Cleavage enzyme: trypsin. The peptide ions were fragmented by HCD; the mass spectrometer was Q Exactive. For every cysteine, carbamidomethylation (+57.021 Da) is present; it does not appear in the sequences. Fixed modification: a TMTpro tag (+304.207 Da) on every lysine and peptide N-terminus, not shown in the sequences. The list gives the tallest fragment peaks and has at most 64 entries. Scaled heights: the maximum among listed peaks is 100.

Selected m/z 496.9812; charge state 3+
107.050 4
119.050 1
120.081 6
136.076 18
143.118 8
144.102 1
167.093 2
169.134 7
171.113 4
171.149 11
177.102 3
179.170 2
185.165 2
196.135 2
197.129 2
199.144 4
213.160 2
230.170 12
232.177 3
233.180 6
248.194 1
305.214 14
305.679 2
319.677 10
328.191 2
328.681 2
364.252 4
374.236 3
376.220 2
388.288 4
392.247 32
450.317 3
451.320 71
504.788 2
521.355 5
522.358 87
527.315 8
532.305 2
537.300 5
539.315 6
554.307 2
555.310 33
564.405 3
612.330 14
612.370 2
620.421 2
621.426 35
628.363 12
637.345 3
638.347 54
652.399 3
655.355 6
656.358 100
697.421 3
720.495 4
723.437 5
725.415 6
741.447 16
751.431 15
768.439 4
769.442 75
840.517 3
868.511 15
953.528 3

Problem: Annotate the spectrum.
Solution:
136.076 imm. Y
143.118 internal VA-CO
171.113 internal VA
171.149 internal VV-CO
185.165 internal LV-CO
199.144 internal VV
213.160 internal LV
305.214 tag ion
364.252 a1
392.247 b1
451.320 y1
522.358 y2
527.315 a2
537.300 b2-H2O
555.310 b2
621.426 y3
628.363 a3
638.347 b3-H2O
656.358 b3
720.495 y4
741.447 a4
751.431 b4-H2O
769.442 b4
840.517 a5
868.511 b5

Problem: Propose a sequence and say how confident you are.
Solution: SYTLVVAK
Confidence: firm
Runners-up: none close

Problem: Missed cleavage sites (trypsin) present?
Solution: No site was missed.